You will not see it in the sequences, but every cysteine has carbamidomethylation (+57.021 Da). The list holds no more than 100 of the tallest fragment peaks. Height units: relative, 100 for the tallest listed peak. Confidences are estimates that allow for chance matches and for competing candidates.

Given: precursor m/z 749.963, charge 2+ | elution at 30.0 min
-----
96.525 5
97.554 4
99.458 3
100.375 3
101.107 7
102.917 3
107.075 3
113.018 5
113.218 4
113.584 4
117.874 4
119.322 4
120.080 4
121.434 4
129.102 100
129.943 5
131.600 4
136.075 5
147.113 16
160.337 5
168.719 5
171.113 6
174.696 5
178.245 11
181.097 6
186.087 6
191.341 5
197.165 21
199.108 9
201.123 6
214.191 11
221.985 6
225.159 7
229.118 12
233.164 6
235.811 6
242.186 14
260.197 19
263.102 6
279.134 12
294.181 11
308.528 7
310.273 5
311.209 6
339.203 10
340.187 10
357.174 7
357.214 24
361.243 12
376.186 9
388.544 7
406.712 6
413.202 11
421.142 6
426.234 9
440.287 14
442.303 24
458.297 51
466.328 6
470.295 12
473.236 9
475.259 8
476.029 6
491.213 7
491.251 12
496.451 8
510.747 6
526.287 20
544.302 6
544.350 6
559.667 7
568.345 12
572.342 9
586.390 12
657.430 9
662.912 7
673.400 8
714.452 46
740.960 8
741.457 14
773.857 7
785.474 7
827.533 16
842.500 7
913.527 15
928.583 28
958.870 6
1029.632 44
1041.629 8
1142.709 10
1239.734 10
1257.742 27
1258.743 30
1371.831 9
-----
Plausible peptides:
1. KIDITTIGAKPTIK 0.99
PTMs: none; Chemical formula: C68H123N17O20; Theoretical neutral mass: 1497.9130 Da; Intensity explained: 62%; Bonds covered: 12 of 13; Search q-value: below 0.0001
Explained peaks: 101.11 (a1), 129.10 (y1-H2O), 147.11 (y1), 171.11 (internal IG), 181.10 (internal PT-H2O), 199.11 (internal PT), 201.12 (internal ID-CO), 214.19 (a2), 225.16 (b2-NH3), 229.12 (internal ID), 242.19 (b2), 260.20 (y2), 339.20 (b3-H2O), 340.19 (b3-NH3), 357.21 (b3), 361.24 (y3), 440.29 (y4-H2O), 442.30 (a4), 458.30 (y4), 470.30 (b4), 586.39 (y5), 657.43 (y6), 714.45 (y7), 740.96 (prec-H2O++), 741.46 (prec-NH3++), 785.47 (b7), 827.53 (y8), 842.50 (b8), 913.53 (b9), 928.58 (y9), 1029.63 (y10), 1041.63 (b10), 1142.71 (y11), 1239.73 (b12), 1257.74 (y12), 1258.74 (y12 iso1)

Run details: The sample was taken from Prevotella intermedia ATCC 25611 = DSM 20706. Anaerobic culture 24 h; membrane, vesicle and culture fluid fractions; partial TFMS deglycosylation; SDS-PAGE into 12 gel segments, in-gel trypsin digestion; nanoLC-MS/MS on Orbitrap Fusion Lumos with FAIMS (-25/-45 V), HCD and targeted CID. Recorded for this sample: strain: ATCC 25611; medium: brain-heart infusion and tryptic soy broth with hemin, vitamin K and cysteine; time: 24 h growth. For digestion, trypsin was used. Instrument of acquisition: Orbitrap Fusion Lumos.